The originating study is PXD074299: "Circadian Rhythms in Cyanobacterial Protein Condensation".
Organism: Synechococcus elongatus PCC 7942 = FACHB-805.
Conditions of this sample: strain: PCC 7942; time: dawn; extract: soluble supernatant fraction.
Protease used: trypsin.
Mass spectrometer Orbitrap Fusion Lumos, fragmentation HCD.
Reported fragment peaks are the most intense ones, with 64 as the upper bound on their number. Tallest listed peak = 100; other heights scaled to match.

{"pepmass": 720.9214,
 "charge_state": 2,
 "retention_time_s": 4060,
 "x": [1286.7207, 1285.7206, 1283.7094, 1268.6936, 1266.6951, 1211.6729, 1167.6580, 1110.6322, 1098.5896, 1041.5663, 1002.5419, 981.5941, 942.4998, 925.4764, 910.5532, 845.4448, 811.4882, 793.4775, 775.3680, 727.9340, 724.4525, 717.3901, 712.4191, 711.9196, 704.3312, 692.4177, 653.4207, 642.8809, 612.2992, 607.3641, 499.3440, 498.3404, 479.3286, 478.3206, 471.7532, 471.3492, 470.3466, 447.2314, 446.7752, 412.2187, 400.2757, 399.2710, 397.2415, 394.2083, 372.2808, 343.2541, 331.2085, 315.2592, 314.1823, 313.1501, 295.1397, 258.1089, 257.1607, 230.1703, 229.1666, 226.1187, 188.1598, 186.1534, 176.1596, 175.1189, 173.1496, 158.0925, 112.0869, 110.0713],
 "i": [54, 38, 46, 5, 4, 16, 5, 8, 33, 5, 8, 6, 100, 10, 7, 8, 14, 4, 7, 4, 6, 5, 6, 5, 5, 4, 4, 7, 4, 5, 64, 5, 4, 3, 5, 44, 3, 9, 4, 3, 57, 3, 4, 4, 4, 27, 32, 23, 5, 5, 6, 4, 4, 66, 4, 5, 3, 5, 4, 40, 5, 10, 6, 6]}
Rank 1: (tmt)-LGVPGASVAEGVR
Posterior probability: 99%
Modified residues: a TMT 6/10/11-plex tag on the N-terminus
Elemental formula: C60[13C]4H110N17[15N]O19
Precursor mass error: -1.2 ppm
Intensity explained: 69%
Measured neutral mass: 1439.828 Da
Cleavage: one end was not made by the enzyme
Ion assignments: 942.4998 y10, 230.1703 tag ion, 499.3440 b3, 400.2757 b2, 471.3492 a3, 175.1189 y1, 1098.5896 y12, 331.2085 y3, 343.2541 b1, 315.2592 a1, 811.4882 b7, 925.4764 y10-NH3, 158.0925 y1-NH3, 845.4448 y9, 1110.6322 b10, 910.5532 b8, 981.5941 b9, 712.4191 precursor-H2O++ iso1, 112.0869 imm(R-NH3), 724.4525 b6, 1041.5663 y11, 314.1823 y3-NH3, 1167.6580 b11, 226.1187 internal PGA, 717.3901 y7, 711.9196 precursor-H2O++, 313.1501 internal PGAS, 471.7532 y10++, 653.4207 b5, 793.4775 b7-H2O, 257.1607 y2-NH3, 258.1089 internal AEG, 372.2808 a2, 412.2187 internal PGASV